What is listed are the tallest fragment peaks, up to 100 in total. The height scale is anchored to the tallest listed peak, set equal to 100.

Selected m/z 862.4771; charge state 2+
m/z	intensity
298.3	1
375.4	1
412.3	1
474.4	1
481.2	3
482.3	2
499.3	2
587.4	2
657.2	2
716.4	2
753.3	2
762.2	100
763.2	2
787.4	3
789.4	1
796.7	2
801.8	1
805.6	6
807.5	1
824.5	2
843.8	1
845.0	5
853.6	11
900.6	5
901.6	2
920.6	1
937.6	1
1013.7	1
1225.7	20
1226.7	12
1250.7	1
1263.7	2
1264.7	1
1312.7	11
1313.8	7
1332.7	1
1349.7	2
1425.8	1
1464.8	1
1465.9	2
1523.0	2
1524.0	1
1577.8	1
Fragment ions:
587.4  y5
716.4  y6 +E
787.4  y7 +A
900.6  y8 +L
1225.7  y11 +PDI
1312.7  y12 +S
1523.0  y14 +PI
762.2  y14 2+
805.6  y15 2+ +S
499.3  b5
824.5  b8 +PDI
937.6  b9 +L
1250.7  b12 +AEI
1349.7  b13 +V
1464.8  b14 +D
1577.8  b15 +I
481.2  b5-H2O
853.6  precursor-H2O 2+
901.6  y8 isotope
1226.7  y11 isotope
1313.8  y12 isotope
1524.0  y14 isotope
Proposed peptide: NSPISPDILAEIVDIK, probability 0.99
Modified residues: none; Chemical formula: C77H130N18O26; Calculated mass: 1722.9404 Da; Error: -0.4 ppm; Matched intensity: 86%; Bonds covered: 12 of 15

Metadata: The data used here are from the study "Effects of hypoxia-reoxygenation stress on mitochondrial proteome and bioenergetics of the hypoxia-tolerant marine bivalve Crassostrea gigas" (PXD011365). Sample origin: Magallana gigas. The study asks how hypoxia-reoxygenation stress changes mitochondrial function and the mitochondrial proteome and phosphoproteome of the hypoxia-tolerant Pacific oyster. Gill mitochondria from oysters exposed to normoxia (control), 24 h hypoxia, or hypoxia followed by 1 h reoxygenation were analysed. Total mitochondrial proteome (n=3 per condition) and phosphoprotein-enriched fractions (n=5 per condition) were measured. Sample details: material: gill mitochondria; extract: phosphoprotein-enriched mitochondrial proteins. The proteins were cleaved with trypsin. Fragments were measured at unit resolution, so match them within 0.5 m/z.